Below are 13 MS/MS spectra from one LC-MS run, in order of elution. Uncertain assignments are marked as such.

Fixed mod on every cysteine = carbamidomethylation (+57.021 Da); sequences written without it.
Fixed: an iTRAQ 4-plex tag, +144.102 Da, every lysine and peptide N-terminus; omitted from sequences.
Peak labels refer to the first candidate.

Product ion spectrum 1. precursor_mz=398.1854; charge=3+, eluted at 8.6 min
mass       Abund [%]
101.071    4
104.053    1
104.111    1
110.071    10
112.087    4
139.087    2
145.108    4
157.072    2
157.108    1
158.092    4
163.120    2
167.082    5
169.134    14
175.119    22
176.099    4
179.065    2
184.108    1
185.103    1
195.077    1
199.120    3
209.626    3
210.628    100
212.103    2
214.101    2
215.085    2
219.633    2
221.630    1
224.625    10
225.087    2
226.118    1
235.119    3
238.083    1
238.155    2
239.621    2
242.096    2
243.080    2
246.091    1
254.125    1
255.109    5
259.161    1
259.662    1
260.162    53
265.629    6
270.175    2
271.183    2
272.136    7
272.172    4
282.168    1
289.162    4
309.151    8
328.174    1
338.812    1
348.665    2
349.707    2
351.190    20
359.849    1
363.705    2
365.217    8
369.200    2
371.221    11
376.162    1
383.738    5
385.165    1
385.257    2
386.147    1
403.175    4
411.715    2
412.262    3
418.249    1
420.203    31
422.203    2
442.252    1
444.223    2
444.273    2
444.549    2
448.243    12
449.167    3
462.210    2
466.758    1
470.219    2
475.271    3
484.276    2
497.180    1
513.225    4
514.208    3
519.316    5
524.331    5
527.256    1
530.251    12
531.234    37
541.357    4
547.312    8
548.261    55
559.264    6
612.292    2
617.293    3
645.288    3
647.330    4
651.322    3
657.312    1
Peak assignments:
101.071	Imm-Q
104.053	Imm-M
110.071	Imm-H
112.087	Imm-R-NH3
145.108	cleaved tag
157.108	y1-H2O
158.092	y1-NH3
175.119	y1
176.099	b2-H3PO4++
224.625	b3-H3PO4++
225.087	b2++
272.136	y2-NH3
282.168	b1
289.162	y2
351.190	b2-H3PO4
403.175	y3-NH3
420.203	y3
448.243	b3-H3PO4
449.167	b2
530.251	y4-H2O
531.234	y4-NH3
547.312	b4-H3PO4
548.261	y4
617.293	a4
645.288	b4
647.330	y5
What it could be:
- HS(ph)PVQMNR (0.95)
Elemental formula: C43[13C]3H78N16[15N]O16PS
Order not shown by the fragments: none

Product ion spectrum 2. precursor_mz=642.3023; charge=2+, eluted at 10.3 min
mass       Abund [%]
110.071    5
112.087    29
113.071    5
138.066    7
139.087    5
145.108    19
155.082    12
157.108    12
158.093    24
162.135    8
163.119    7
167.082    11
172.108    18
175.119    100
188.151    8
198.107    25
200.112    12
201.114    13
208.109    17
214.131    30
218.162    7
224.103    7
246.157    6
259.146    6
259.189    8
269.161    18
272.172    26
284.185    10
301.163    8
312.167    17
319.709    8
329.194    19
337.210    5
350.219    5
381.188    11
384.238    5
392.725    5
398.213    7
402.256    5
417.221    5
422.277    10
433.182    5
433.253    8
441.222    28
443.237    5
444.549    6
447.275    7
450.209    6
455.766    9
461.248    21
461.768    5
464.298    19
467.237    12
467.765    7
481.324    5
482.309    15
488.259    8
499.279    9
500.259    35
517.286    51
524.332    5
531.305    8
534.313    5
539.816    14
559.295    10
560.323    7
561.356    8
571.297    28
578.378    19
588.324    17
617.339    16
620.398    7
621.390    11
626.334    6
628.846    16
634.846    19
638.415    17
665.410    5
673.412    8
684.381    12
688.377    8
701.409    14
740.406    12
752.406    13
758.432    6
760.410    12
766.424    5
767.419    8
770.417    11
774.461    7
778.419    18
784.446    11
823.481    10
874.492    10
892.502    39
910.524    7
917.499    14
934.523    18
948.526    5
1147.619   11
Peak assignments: no assignments
What it could be: not identified

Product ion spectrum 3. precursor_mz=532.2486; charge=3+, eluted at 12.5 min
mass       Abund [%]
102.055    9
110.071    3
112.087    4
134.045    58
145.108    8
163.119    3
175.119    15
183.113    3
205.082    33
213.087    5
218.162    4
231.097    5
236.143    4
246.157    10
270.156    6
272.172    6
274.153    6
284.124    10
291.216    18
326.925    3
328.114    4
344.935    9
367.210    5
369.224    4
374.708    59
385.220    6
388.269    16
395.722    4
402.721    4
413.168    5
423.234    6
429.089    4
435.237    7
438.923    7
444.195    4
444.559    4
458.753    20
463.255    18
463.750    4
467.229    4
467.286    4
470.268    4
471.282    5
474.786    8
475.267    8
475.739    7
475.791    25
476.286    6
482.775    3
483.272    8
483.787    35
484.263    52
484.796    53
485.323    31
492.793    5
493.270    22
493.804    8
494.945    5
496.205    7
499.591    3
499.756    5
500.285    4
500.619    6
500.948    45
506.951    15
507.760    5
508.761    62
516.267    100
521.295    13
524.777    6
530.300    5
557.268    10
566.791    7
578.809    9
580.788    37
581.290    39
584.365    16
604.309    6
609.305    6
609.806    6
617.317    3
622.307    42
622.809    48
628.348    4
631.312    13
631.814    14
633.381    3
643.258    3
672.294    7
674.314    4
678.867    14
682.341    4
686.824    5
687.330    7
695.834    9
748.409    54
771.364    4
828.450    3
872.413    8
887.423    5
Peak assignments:
102.055	Imm-E
134.045	y1
145.108	cleaved tag
205.082	y2
246.157	a1
274.153	b1
284.124	internal DPA
374.708	b4++
413.168	internal PADE
423.234	b5++
458.753	b6++
475.267	internal SKD
516.267	b7++
580.788	b8++
581.290	b8++ 13C
622.307	b9-H2O++
622.809	b9-H2O++ 13C
631.312	b9++
631.814	b9++ 13C
633.381	b3
643.258	internal PADETE
686.824	b10-H2O++
687.330	b10-H2O++ 13C
695.834	b10++
748.409	b4
What it could be:
- ESKDPADETEAD (0.95)
Elemental formula: C59[13C]6H103N15[15N]2O29
Order not shown by the fragments: S2-K3

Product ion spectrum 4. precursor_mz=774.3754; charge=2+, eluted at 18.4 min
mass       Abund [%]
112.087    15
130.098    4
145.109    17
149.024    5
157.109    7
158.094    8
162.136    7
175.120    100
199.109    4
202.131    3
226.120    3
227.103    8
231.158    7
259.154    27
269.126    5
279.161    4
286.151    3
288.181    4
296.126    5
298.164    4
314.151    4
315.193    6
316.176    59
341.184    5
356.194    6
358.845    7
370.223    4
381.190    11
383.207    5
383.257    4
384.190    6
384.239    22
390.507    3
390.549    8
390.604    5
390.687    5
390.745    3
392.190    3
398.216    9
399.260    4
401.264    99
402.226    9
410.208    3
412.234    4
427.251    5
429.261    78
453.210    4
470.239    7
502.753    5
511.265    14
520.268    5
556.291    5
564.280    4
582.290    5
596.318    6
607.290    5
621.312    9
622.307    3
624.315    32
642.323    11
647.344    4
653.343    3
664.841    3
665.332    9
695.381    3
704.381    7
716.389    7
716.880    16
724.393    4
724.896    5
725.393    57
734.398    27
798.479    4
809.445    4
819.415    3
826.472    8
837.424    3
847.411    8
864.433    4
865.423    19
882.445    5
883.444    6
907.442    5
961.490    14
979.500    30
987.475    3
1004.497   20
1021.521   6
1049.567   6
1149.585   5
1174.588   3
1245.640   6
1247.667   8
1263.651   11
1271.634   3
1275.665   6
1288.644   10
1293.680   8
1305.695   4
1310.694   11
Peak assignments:
112.087	Imm-R-NH3
145.109	cleaved tag
157.109	y1-H2O
158.094	y1-NH3
175.120	y1
199.109	internal PE-CO
227.103	internal PE
231.158	a1
259.154	b1
286.151	y2-H2O
288.181	a2
298.164	b2-H2O
316.176	b2
383.207	y3-H2O
384.190	y3-NH3
398.216	internal PGSR
401.264	a3
412.234	b3-NH3
429.261	b3
470.239	y4-H3PO4
511.265	y10-H3PO4++
596.318	y12-H3PO4++
624.315	y6-H3PO4
653.343	b6-NH3
725.393	p-H3PO4++
798.479	a7
809.445	b7-NH3
826.472	b7
1021.521	y10-H3PO4
1049.567	b10-H3PO4
1275.665	b12-H3PO4
What it could be:
- NGLPGSRPGS(ph)PER (0.95)
Elemental formula: C58[13C]3H103N21[15N]O23P
Order not shown by the fragments: P4-R7, P8-E12

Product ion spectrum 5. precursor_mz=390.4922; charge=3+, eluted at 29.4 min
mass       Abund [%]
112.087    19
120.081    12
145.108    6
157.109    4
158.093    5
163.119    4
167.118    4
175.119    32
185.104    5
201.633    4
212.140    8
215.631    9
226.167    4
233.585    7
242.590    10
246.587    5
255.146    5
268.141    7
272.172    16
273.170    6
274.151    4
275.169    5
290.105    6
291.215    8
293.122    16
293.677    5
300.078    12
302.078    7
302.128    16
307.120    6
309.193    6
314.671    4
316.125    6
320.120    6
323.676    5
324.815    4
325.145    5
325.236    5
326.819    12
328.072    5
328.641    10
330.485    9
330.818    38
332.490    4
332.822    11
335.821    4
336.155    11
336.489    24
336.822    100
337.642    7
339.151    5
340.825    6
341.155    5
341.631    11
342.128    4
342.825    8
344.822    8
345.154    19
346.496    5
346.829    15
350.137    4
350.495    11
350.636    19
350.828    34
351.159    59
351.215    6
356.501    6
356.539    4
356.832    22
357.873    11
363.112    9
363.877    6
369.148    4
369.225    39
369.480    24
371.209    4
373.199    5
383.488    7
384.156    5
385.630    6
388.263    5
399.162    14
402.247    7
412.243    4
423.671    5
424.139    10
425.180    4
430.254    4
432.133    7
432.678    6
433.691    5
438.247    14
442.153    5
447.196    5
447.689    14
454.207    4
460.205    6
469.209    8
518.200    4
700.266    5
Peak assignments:
112.087	Imm-R-NH3
145.108	cleaved tag
157.109	y1-H2O
158.093	y1-NH3
175.119	y1
293.122	y4++
342.128	y2
What it could be:
- S(ph)SWSRS(ph)R (0.20)
- SS(ph)WSRS(ph)R (0.10)

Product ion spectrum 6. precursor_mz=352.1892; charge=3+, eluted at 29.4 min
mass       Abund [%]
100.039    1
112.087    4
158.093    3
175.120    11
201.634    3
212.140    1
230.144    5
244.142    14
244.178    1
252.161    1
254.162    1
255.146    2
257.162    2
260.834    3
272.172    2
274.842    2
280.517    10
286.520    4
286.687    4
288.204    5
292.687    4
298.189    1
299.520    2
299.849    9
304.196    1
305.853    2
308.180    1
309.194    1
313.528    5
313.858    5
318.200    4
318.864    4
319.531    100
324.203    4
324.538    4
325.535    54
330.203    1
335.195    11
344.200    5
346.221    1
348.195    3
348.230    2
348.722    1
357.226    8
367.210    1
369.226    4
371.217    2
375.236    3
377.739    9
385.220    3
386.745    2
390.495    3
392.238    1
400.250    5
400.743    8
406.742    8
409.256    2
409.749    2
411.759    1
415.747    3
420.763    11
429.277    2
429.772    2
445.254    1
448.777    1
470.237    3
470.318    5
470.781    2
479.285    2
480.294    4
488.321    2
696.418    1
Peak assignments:
112.087	Imm-R-NH3
158.093	y1-NH3
175.120	y1
244.178	b1
288.204	y2
319.531	p-H3PO4+++
335.195	b5-H3PO4++
What it could be:
- VRAS(ph)ELR (0.35)
- LERAVS(ph)R (0.20)

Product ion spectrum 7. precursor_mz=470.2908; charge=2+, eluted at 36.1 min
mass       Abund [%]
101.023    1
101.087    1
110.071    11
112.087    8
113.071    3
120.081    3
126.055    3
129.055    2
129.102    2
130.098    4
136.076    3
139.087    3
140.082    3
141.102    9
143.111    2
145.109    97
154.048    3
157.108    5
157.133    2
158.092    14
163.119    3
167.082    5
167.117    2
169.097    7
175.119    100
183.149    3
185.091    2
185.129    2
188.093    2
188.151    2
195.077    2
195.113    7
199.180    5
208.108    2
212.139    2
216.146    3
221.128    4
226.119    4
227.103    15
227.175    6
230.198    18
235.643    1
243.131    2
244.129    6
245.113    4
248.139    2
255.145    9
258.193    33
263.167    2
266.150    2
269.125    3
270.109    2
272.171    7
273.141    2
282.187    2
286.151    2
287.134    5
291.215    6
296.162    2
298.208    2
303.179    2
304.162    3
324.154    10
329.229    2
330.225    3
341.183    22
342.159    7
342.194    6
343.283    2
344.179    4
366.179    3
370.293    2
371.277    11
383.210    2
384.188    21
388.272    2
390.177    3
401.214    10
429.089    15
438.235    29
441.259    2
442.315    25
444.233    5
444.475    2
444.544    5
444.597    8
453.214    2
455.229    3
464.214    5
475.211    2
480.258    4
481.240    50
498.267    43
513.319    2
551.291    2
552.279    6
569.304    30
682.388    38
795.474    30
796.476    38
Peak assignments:
112.087	Imm-R-NH3
141.102	internal AP-CO
145.109	cleaved tag
157.108	y1-H2O
157.133	internal IA-CO
158.092	y1-NH3
167.117	internal PP-CO
169.097	internal AP
175.119	y1
185.129	internal IA
195.113	internal PP
227.103	internal PE
230.198	a1
258.193	b1
266.150	internal APP
286.151	y2-H2O
287.134	y2-NH3
304.162	y2
324.154	internal PPE
343.283	a2
371.277	b2
383.210	y3-H2O
384.188	y3-NH3
401.214	y3
442.315	b3
480.258	y4-H2O
481.240	y4-NH3
498.267	y4
551.291	y5-H2O
552.279	y5-NH3
569.304	y5
682.388	y6
What it could be:
- IIAPPER (0.90)
Elemental formula: C40[13C]3H74N11[15N]O11
Order not shown by the fragments: none

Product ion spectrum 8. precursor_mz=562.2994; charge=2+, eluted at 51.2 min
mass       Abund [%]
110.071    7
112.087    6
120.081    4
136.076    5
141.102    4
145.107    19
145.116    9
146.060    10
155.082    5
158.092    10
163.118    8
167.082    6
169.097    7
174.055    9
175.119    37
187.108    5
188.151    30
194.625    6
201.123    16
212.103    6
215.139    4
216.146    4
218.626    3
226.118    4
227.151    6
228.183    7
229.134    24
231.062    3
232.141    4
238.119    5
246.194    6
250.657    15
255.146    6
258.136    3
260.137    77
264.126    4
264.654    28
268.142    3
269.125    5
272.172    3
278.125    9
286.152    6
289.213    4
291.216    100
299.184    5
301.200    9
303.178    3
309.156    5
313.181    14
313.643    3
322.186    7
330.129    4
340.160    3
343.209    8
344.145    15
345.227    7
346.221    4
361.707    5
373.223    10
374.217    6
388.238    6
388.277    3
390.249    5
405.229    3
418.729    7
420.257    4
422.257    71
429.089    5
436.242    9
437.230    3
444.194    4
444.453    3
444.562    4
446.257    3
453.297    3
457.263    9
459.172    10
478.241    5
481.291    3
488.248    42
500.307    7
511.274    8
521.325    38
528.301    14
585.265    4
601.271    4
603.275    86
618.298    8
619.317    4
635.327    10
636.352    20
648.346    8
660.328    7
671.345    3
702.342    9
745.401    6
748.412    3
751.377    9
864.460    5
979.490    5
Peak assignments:
145.107	cleaved tag
231.062	internal DD
232.141	a1
260.137	b1
291.216	y1
330.129	internal DDV
344.145	internal LDD
345.227	a2
373.223	b2
405.229	y2-NH3
422.257	y2
488.248	b3
521.325	y3
585.265	b4-H2O
603.275	b4
636.352	y4
702.342	b5
751.377	y5
864.460	y6
What it could be:
- DLDDVMK (0.90)
Elemental formula: C42[13C]6H82N10[15N]2O16S
Order not shown by the fragments: none

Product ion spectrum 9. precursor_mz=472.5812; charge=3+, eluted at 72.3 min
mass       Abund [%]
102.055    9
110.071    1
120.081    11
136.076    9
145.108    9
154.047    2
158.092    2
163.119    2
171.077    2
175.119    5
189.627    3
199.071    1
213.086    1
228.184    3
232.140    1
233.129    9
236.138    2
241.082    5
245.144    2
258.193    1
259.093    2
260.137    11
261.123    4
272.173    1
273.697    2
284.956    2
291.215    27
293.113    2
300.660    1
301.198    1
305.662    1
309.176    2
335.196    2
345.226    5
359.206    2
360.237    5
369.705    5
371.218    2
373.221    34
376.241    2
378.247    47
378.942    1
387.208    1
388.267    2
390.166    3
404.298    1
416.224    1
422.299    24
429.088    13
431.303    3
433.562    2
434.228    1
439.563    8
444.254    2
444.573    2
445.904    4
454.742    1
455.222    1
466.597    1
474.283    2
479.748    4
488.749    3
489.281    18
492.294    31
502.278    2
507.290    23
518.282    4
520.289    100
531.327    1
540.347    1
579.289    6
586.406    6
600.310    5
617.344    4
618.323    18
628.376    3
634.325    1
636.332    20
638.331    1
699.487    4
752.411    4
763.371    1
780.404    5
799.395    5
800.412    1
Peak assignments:
102.055	Imm-E
120.081	Imm-F
136.076	Imm-Y
145.108	cleaved tag
189.627	y2++
232.140	a1
233.129	internal PY-CO
241.082	internal EE-H2O
245.144	y3-H2O++
259.093	internal EE
260.137	b1
261.123	internal PY
291.215	y1
293.113	internal YE
345.226	a2
360.237	y2-H2O
373.221	b2
378.247	y2
390.166	internal PYE
489.281	y3-H2O
492.294	a3
502.278	b3-H2O
507.290	y3
520.289	b3
617.344	b4
618.323	y4-H2O
636.332	y4
752.411	a5
780.404	b5
799.395	y5
What it could be:
- DLFPYEESK (0.98)
Elemental formula: C60[13C]6H98N12[15N]2O20
Order not shown by the fragments: none

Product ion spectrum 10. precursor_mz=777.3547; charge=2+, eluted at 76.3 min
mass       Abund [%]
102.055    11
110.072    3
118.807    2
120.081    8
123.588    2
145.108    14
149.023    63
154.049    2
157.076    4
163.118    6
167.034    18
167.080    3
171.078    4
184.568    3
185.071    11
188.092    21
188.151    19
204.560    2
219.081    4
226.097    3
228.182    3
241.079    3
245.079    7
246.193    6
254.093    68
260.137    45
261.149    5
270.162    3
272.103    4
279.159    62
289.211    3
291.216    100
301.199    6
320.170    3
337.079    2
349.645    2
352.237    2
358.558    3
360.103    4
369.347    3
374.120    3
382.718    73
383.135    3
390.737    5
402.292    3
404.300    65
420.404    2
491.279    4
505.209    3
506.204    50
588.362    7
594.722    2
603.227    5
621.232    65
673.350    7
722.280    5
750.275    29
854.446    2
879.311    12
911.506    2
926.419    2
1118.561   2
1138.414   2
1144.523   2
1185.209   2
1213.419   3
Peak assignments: no assignments
What it could be: unidentified

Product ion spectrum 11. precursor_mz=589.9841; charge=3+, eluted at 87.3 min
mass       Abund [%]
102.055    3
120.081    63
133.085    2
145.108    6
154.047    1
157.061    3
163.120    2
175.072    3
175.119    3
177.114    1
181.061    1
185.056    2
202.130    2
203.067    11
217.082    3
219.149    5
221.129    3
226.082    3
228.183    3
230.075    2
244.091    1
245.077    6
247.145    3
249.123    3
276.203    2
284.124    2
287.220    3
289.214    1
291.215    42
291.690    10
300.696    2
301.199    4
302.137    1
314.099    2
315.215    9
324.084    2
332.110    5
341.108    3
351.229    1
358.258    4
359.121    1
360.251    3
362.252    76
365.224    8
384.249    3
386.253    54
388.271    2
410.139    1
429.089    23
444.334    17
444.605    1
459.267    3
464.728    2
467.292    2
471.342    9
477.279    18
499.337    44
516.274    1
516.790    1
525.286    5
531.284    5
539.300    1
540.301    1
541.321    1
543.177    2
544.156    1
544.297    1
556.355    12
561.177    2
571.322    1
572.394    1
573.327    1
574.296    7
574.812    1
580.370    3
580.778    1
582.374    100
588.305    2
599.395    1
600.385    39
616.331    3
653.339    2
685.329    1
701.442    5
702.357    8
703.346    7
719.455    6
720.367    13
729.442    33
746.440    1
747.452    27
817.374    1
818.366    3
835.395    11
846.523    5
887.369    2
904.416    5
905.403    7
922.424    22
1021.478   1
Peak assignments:
102.055	Imm-E
120.081	Imm-F
145.108	cleaved tag
175.072	internal SD-CO
185.056	internal SD-H2O
202.130	b1
203.067	internal SD
217.082	internal DE-CO
219.149	internal FV-CO
221.129	internal TF-CO
226.082	internal EN-H2O
230.075	internal ND
244.091	internal EN
245.077	internal DE
247.145	internal FV
249.123	internal TF
284.124	internal VSD-H2O
287.220	a2
291.215	y1
302.137	internal VSD
314.099	internal SDE-H2O
315.215	b2
332.110	internal SDE
341.108	internal DEN-H2O
358.258	a3
359.121	internal DEN
362.252	y2
386.253	b3
459.267	y3-H2O
471.342	a4
477.279	y3
499.337	b4
572.394	a5
574.296	y4-NH3
582.374	b5-H2O
600.385	b5
702.357	y5-H2O
703.346	y5-NH3
719.455	a6
720.367	y5
729.442	b6-H2O
747.452	b6
818.366	y6-NH3
835.395	y6
846.523	b7
904.416	y7-H2O
905.403	y7-NH3
922.424	y7
What it could be:
- GLAITFVSDENDAK (0.99)
Elemental formula: C72[13C]6H126N18[15N]2O26
Order not shown by the fragments: E10-N11

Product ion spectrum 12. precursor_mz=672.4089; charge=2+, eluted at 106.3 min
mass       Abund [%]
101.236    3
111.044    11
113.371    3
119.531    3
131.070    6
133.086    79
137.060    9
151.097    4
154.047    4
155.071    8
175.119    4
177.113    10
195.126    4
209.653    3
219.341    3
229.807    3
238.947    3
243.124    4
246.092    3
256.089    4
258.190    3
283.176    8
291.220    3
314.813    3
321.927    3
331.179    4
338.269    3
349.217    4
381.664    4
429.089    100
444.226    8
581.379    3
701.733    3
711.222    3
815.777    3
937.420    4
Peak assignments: no assignments
What it could be: no peptide assigned

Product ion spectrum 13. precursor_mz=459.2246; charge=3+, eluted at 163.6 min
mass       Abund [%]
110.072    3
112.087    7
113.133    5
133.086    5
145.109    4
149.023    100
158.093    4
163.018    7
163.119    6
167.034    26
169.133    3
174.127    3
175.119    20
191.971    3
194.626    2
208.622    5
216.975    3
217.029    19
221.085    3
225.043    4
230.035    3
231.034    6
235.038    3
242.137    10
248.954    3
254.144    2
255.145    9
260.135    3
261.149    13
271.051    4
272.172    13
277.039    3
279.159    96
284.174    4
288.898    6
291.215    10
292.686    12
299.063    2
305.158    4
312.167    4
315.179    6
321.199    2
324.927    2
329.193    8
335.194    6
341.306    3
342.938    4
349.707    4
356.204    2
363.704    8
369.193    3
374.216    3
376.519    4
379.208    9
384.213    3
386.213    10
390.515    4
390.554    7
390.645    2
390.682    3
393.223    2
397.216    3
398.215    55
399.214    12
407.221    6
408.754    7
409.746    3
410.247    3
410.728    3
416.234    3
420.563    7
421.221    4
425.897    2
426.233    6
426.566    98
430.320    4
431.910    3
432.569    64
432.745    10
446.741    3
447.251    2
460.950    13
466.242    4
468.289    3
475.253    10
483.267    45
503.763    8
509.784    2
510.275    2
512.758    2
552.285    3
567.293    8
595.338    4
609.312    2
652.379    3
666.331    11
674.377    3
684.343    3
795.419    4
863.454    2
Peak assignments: no assignments
What it could be: unassigned

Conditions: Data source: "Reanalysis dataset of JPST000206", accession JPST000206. Sample origin: Homo sapiens. Sample conditions: strain: HCT116; material: cells; extract: IMAC phosphopeptide enrichment; itraq mix: metastatic clone (116, 117) and non-metastatic parent clone (114, 115). Peptides were generated by digestion with trypsin. Instrument = LTQ Orbitrap Velos.